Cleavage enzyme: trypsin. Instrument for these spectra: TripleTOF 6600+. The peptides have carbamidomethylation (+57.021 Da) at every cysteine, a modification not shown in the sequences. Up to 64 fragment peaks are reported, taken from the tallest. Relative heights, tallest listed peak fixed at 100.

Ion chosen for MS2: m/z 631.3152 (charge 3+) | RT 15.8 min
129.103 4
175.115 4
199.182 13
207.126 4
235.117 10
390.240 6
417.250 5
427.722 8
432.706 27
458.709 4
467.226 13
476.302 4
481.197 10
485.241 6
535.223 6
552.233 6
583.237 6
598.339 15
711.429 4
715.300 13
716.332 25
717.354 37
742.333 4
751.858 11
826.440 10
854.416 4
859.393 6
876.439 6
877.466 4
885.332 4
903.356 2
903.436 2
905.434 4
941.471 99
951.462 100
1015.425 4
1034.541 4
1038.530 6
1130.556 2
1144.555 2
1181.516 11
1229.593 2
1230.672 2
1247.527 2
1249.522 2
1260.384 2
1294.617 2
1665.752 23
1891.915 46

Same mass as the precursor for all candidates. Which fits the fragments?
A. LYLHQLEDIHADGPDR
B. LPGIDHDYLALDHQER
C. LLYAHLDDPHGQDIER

Best fit: C

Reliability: 0.99
Identified fragments: 199.182 a2, 390.240 b3, 417.250 y3, 467.226 y8-H2O^2, 598.339 b5, 711.429 b6, 716.332 y12^2, 717.354 y6, 751.858 y13^2, 826.440 b7, 854.416 y7, 941.471 b8, 951.462 y8, 1038.530 b9, 1181.516 y10, 1294.617 y11, 1665.752 y14